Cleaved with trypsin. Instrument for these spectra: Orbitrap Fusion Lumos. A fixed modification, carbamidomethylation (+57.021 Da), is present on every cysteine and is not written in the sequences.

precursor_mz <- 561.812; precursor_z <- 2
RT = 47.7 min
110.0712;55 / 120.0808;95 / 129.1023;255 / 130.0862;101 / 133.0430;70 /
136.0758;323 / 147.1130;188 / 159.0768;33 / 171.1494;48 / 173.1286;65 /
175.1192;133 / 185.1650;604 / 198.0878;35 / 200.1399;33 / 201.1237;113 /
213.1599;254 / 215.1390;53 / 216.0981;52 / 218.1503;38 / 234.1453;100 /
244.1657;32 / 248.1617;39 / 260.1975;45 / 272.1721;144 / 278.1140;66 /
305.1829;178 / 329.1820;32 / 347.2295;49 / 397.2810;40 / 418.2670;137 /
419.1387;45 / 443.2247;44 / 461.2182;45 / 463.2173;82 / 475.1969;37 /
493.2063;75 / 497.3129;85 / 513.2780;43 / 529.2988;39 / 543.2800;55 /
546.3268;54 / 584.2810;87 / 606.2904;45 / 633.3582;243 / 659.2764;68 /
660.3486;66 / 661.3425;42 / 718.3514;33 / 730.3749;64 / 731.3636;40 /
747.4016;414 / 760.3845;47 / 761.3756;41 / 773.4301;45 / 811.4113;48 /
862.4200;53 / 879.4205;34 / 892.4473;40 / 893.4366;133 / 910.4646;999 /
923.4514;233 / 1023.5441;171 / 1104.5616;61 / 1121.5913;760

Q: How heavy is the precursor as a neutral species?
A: From (m/z − 1.00728) × 2 we get 1121.609 Da.

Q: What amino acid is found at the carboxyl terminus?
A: Lysine (K).

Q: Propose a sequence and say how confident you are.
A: {"VLYNSQISAK": "near certain"}

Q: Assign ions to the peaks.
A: y1-H2O+ at 129.10; y1-NH3+ at 130.09; Imm-Y at 136.08; y1+ at 147.11; internal SA at 159.08; a2+ at 185.17; internal SQ-H2O at 198.09; y2-H2O+ at 200.14; y2-NH3+ at 201.12; b2+ at 213.16; internal SQ at 216.10; y2+ at 218.15; internal YN at 278.11; y3+ at 305.18; internal SQI at 329.18; y4+ at 418.27; internal NSQI at 443.22; internal YNSQ at 493.21; y5-NH3+ at 529.30; y5+ at 546.33; y6+ at 633.36; y7-NH3+ at 730.37; y7+ at 747.40; y8-H2O+ at 892.45; y8-NH3+ at 893.44; y8+ at 910.46; y9+ at 1023.54

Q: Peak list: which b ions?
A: b2.

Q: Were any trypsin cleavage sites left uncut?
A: No missed cleavages.

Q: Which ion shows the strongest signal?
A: The ion y8+ accounts for m/z 910.4646: the last 8 residues (YNSQISAK), charge 1+.